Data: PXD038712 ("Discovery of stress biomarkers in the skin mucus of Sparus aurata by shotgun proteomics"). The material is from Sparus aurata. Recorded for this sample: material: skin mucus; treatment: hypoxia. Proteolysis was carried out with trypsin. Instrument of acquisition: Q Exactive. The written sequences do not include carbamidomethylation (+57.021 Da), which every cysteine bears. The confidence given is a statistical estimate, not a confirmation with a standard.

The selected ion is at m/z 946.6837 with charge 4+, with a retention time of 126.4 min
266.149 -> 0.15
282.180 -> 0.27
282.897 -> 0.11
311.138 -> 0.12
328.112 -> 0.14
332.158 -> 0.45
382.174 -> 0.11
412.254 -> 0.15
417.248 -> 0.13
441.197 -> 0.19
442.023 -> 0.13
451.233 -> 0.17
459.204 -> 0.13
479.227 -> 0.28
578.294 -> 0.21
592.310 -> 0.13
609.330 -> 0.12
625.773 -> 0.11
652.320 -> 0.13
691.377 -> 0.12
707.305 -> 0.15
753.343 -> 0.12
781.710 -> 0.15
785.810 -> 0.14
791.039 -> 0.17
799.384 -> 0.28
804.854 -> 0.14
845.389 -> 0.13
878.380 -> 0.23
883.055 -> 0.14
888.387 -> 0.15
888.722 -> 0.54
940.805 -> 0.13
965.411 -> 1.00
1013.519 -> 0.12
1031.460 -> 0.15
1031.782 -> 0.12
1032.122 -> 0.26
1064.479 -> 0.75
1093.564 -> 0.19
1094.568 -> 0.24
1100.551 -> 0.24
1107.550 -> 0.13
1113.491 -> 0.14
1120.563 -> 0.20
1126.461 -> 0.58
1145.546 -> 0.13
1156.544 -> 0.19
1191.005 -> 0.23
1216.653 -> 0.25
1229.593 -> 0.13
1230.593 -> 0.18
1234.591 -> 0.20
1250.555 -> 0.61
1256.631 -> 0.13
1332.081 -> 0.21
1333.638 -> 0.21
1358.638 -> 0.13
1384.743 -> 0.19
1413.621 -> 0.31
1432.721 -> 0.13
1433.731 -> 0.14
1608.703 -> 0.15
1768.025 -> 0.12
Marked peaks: b3 282.180, internal PAY 332.158, internal AYF 382.174, internal PSVK 412.254, internal PAYF 479.227, internal PAYFV 578.294, b5 592.310, b6 691.377, y8 878.380, y24^3 888.387, y24^3 isotope 888.722, y9 965.411, y10 1064.479, y30^3 1113.491, b10 1120.563, y20^2 1126.461, y11 1250.555, y24^2 1332.081, y12 1413.621
Call: IPAYFVTVNDPSVKPGEDMDGHYWVSGSTEEEAR picked at isotope +1 (more likely than not) / IPAYFVTVN[+0.9840]DPSVKPGEDMDGHYWVSGSTEEEAR (less likely)
Deamidation and a 13C precursor both add about 1 Da.
Protein: Valine--tRNA ligase (VARS1, A0A671YKS2)
Organism: Sparus aurata